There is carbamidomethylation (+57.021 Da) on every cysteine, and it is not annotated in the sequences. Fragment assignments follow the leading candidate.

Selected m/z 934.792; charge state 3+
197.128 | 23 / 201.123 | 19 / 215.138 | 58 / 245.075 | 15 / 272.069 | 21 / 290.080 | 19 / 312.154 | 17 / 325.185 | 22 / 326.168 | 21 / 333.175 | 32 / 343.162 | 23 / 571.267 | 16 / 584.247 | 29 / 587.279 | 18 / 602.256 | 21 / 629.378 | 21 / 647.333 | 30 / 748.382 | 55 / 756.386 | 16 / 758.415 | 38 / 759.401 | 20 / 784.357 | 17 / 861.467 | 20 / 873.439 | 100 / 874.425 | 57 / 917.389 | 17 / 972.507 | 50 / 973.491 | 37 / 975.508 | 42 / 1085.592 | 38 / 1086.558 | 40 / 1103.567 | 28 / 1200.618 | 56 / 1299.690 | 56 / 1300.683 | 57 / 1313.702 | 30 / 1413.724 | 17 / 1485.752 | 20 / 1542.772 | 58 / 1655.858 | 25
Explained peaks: y15-H2O (1542.772) | y13 M+1 (1300.683) | y13 (1299.690) | y8 (748.382) | y10 (975.508) | y3 (333.175) | y7 (647.333) | b5-H2O (584.247) | y11 (1103.567) | int. PVQ (325.185) | int. PVQ[+0.9840] (326.168) | b2-H2O (272.069) | b5 (602.256) | y9 (861.467) | b2 (290.080) | int. PVQ[+0.9840]FN (587.279) | b7-H2O (784.357) | int. VDP (312.154) | b8 (917.389) | y14 (1413.724)
Proposed sequence: ECVNVTVDPVQ[+0.9840]FNPVQNLTGSAVGQ[+0.9840]K (prob. 0.55); else ECVNVTVDPVQFNPVQNLTGSAVGQ[+0.9840]K picked at isotope +1 (prob. 0.20); else ECVNVTVDPVQFN[+0.9840]PVQNLTGSAVGQ[+0.9840]K (prob. 0.10); else something unlisted (prob. 0.15)
Observed mass: 2801.354 Da

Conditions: Proteins were proteolysed with trypsin. Instrument: Q Exactive Plus, HCD.